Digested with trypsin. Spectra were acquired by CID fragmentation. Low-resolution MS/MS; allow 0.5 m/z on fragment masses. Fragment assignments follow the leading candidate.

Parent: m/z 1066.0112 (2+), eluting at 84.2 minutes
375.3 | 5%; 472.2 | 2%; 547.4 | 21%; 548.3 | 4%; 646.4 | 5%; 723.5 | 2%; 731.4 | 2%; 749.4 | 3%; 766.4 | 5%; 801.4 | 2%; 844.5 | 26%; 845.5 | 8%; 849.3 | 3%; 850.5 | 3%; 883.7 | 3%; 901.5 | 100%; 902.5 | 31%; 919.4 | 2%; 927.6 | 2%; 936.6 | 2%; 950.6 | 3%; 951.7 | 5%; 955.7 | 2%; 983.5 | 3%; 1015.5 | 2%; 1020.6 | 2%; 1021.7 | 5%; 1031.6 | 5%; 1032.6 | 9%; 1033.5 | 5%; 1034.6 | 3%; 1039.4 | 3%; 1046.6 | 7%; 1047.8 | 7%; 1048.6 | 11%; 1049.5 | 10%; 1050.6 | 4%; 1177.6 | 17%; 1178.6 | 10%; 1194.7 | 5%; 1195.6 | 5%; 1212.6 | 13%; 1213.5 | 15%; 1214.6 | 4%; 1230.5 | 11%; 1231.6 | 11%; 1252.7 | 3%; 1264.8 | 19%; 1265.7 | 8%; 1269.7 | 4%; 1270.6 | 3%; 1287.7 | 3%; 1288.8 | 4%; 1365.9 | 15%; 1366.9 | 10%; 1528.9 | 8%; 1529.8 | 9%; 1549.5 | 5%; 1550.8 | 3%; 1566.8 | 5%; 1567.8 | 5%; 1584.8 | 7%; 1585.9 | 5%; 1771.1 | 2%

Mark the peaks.
  375.3 y3 +SIR
  547.4 y5 +GD
  646.4 y6 +V
  844.5 y8 +PT
  901.5 y9 +G
  1177.6 y11 +LY
  1264.8 y12 +S
  1365.9 y13 +T
  1528.9 y14 +Y
  766.4 b6
  1230.5 b10
  1287.7 b11 +G
  1584.8 b14 +PTV
  883.7 y9-H2O
  1046.6 y10-H2O
  749.4 b6-NH3
  849.3 b7-H2O
  850.5 b7-NH3
  936.6 b8-H2O
  1212.6 b10-H2O
  1213.5 b10-NH3
  1269.7 b11-H2O
  1566.8 b14-H2O
  548.3 y5 M+1
  845.5 y8 M+1
  902.5 y9 M+1
  1178.6 y11 M+1
  1214.6 b10-NH3 M+1
  1265.7 y12 M+1
  1366.9 y13 M+1
  1529.8 y14 M+1
  1585.9 b14 M+1

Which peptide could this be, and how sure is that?
MTQNQYTSLYGPTVGDSIR (prob. 0.99)